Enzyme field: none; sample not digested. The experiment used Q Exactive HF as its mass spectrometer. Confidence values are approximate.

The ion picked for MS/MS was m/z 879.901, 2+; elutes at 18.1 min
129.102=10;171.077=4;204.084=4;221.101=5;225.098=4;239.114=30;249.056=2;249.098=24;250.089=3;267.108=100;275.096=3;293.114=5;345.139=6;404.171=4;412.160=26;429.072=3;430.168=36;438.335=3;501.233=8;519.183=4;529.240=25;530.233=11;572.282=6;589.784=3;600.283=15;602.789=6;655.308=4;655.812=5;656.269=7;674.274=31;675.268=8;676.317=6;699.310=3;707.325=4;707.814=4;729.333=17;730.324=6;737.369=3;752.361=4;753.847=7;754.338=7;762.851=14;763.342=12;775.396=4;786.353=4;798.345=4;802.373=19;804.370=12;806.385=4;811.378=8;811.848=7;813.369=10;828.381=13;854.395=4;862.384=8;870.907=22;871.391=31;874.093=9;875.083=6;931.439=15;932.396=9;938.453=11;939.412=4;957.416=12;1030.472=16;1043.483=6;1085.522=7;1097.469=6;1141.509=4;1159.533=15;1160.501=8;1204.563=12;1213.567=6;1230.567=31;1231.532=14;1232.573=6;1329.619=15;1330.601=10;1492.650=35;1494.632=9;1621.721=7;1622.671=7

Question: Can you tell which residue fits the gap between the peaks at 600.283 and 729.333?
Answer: For a gap of 129.050, the match is glutamate (E), with residue mass 129.043.

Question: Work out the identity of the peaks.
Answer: b2 = 267.108, b3 = 430.168, y11 = 1230.567, p-NH3++ = 871.391, y6 = 674.274, a2 = 239.114, b3-H2O = 412.160, b4 = 529.240, b2-H2O = 249.098, p-H2O++ = 870.907, y7 = 802.373, b6 = 729.333, y9 = 1030.472, y10 = 1159.533, y12 = 1329.619, b5 = 600.283, b13++ = 762.851, b7 = 828.381, b10-H2O = 1204.563, b8 = 957.416, b14-H2O++ = 804.370, b14++ = 813.369, y14++ = 811.378, b9 = 1085.522, y14 = 1621.721, b13-H2O++ = 753.847, b13-NH3++ = 754.338, y6-H2O = 656.269, b10-H2O++ = 602.789, a5 = 572.282, y3-H2O = 345.139, b11++ isotope = 655.812, int EY = 293.114, y10-H2O = 1141.509, b8-H2O = 939.412, b11++ = 655.308, int HS = 225.098

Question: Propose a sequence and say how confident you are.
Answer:
* HEYVAEVEKHSSQTD [99%]

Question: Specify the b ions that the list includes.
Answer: b2, b3, b4, b5, b6, b7, b8, b9, b11, b13 and b14.

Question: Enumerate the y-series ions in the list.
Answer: y6, y7, y9, y10, y11, y12 and y14.

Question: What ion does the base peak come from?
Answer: The ion b2 accounts for m/z 267.108: the first 2 residues (HE), charge 1+.